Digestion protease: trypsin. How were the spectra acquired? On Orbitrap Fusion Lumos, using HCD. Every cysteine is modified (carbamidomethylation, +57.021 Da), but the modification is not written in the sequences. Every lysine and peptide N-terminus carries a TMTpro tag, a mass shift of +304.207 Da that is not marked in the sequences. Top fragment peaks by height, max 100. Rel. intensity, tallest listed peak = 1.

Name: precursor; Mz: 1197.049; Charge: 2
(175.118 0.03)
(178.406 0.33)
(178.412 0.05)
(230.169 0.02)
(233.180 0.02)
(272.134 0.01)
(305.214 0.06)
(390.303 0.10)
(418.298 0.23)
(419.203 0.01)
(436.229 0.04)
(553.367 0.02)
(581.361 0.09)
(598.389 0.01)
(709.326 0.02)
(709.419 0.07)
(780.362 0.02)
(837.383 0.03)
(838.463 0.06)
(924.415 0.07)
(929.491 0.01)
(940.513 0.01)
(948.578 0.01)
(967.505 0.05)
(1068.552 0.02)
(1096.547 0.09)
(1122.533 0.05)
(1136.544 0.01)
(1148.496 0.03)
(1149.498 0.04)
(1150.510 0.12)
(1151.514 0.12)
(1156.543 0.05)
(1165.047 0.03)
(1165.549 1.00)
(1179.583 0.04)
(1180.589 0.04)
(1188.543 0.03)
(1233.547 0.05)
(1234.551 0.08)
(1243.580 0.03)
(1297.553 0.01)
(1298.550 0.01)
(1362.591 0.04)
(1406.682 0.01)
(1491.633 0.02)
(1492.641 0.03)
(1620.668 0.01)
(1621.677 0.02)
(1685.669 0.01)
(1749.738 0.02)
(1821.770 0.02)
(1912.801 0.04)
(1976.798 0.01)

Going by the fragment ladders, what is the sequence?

Precursor m/z 1197.049 at 2+ works out to 2392.083 Da neutral mass.

y series, C-terminal end first, starting from the mass of water plus a proton (19.018):
y1 175.118: +156.100 = R
y3 436.229: +261.111 = a gap consistent with F + N
y? 709.326: +273.097 = a gap consistent with C(+57.02) + L/I, or S + W
y? 780.362: +71.036 = A
y? 837.383: +57.021 = G
y? 924.415: +87.032 = S
y? 1150.510: +226.095 = a gap consistent with E + P
y? 1297.553: +147.043 = M(+15.99)
Delta (MH+ - last y): 1095.54 = a stretch of undetermined residues

b ions in order from the N-terminus, measured from a proton (1.007):
b1 418.298: +417.291 = L/I with the terminal +304.21
b2 581.361: +163.063 = Y
b3 709.419: +128.058 = Q
b4 838.463: +129.044 = E
b5 967.505: +129.042 = E
b6 1096.547: +129.042 = E
b7 1243.580: +147.033 = M(+15.99)

Combined: LYQEEEM(ox)[gap 226.095]SGA[gap 273.097][gap 261.111]R. These steps give only the mass of each gap. Each L may be isoleucine.

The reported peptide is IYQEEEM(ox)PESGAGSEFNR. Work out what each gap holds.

226.095 Da is PE, whose residues add up to 226.095.
273.097 Da is GSE, whose residues add up to 273.096.
261.111 Da is FN, whose residues add up to 261.111.
Whole peptide: calculated 2392.081 Da, measured 2392.083.

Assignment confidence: confident
What each peak is: y1 at 175.12; y3 at 436.23; y6 at 709.33; y7 at 780.36; y8 at 837.38; y9 at 924.42; y11 at 1150.51; y12 at 1297.55; b1 at 418.30; b2 at 581.36; b3 at 709.42; b4 at 838.46; b5 at 967.51; b6 at 1096.55; b7 at 1243.58; y2-NH3 at 272.13; y3-NH3 at 419.20; y12-CH4SO at 1233.55; y13-CH4SO at 1362.59; y14-CH4SO at 1491.63; y15-CH4SO at 1620.67; b7-CH4SO at 1179.58; a1 at 390.30; a2 at 553.37; a6 at 1068.55; parent-CH4SO^2 at 1165.05; parent-NH3^2 at 1188.54; tag ion at 305.21; y11 M+1 at 1151.51; b7-CH4SO M+1 at 1180.59; y12 M+1 at 1298.55; y14-CH4SO M+1 at 1492.64